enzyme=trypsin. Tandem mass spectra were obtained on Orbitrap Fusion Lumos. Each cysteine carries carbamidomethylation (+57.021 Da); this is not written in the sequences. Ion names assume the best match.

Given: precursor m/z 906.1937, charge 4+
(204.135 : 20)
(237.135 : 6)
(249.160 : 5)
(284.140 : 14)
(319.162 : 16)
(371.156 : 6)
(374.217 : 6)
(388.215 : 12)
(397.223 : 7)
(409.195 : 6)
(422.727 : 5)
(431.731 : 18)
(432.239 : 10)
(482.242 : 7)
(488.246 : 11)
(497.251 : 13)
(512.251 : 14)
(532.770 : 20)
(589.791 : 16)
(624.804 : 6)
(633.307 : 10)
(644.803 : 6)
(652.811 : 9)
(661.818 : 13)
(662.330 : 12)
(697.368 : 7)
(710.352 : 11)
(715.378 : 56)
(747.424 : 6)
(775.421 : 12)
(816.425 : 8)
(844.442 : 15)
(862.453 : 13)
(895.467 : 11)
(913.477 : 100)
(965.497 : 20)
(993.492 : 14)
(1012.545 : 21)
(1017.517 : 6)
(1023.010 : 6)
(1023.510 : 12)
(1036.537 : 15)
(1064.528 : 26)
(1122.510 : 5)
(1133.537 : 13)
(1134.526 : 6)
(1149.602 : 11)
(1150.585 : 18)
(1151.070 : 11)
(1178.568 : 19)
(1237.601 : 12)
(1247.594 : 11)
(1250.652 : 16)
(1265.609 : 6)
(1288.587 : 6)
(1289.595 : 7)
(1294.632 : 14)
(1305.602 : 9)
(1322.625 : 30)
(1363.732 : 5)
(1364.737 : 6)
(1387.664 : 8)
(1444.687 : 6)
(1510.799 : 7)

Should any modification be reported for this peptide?
Yes. Modification list: deamidation on N17.

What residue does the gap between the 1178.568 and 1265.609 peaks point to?
The peaks are 87.041 apart, matching serine (S) with residue mass 87.032.

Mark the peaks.
y2 = 204.14, int HV = 237.14, int PW = 284.14, y3 = 319.16, int PGTN(+0.98) = 371.16, b7++ = 388.22, int PWL = 397.22, b3 = 409.20, b8-H2O++ = 422.73, b8++ = 431.73, int PTPW = 482.24, b9-H2O++ = 488.25, b9++ = 497.25, int PWLD = 512.25, b10++ = 532.77, b11++ = 589.79, b12++ = 633.31, b13-H2O++ = 652.81, b13++ = 661.82, b6 = 662.33, y6-H2O = 697.37, int PTPWLD = 710.35, y6 = 715.38, a7 = 747.42, b7 = 775.42, y7 = 816.43, b8-H2O = 844.44, b8 = 862.45, y8-H2O = 895.47, y8 = 913.48, y17++ = 965.50, b9 = 993.49, y9 = 1012.55, y18++ = 1023.01, y18++ isotope = 1023.51, a10 = 1036.54, b10 = 1064.53, y10 = 1149.60, a11 = 1150.59, b11 = 1178.57, b12-H2O = 1247.59, y11 = 1250.65, b12 = 1265.61, a13 = 1294.63, b25++ = 1305.60, b13 = 1322.63, y12 = 1363.73, y12 isotope = 1364.74, y13 = 1510.80

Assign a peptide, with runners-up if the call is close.
HDRPGVLSMANSGPGTN(+0.98)GSQFFITHVPTPWLDGK, 98%